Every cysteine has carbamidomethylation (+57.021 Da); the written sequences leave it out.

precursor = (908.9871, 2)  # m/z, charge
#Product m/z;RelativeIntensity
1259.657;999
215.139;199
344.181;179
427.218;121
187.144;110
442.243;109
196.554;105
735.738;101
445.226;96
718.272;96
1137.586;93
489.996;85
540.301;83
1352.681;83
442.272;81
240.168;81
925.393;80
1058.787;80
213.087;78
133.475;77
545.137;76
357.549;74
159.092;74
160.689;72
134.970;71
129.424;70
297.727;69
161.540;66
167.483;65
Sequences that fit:
1. TLETLPENSVIGTSSLR (confidence 0.90)
Elemental formula: C77H133N21O29
Theoretical neutral mass: 1815.9578 Da
Precursor error: +1.0 ppm
Protein: Porphobilinogen deaminase (HMBS, A0A671UNG1)
Neutral mass: 1815.960 Da
Residues the ladder does not order: T1-L2, P6-R17
Peak assignments: {"a2": 187.144, "b2": 215.139, "b3": 344.181, "b4-18": 427.218, "b4": 445.226, "b5-18": 540.301, "y12": 1259.657}

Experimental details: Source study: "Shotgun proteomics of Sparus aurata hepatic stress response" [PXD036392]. Source species: Sparus aurata. Liver proteins extracted in urea/thiourea/CHAPS, cleaned up, SP3 digestion with Trypsin/LysC; 500 ng peptides on nanoLC (50 cm C18 EASY-Spray) coupled to Q Exactive, positive-mode DDA top-10 HCD, label-free. Sample conditions: material: liver; trial: hypoxia; time: 48 h. The protease here was trypsin. These spectra were measured on Q Exactive.